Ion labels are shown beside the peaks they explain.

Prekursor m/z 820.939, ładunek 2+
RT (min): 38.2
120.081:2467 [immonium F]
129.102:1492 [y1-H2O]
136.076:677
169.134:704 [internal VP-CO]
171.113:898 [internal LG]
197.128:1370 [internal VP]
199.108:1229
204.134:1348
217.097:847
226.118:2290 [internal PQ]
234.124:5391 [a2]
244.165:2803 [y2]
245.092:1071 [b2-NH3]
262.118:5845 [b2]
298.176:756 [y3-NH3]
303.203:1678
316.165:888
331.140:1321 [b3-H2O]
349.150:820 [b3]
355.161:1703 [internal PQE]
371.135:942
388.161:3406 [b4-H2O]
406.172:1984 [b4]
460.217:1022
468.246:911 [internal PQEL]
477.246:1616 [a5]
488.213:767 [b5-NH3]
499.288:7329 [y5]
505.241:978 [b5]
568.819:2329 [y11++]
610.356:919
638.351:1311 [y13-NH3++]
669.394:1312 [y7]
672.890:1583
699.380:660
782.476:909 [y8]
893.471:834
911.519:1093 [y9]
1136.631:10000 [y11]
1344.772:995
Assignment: NFSGVPQELGLPSAPK
Certainty: 99%
Other contenders: none close
PTMs: none
Calculated monoisotopic mass: 1639.8570 Da
Explained intensity: 82%
Bond coverage: 9 of 15
Protein match: Aspartate-semialdehyde dehydrogenase (asd, C7GFF4)
Residues: 276-291
Taxon: Roseburia intestinalis

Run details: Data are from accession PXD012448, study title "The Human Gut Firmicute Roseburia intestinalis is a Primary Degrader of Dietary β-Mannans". Origin (species): Roseburia intestinalis L1-82. Recorded for this sample: strain: L1-82; genome: PRJNA30005; medium: YCFA with 0.5% acetylated galactoglucomannan; time: mid-exponential phase. Protease for the digest: trypsin. Setup: Q Exactive, HCD.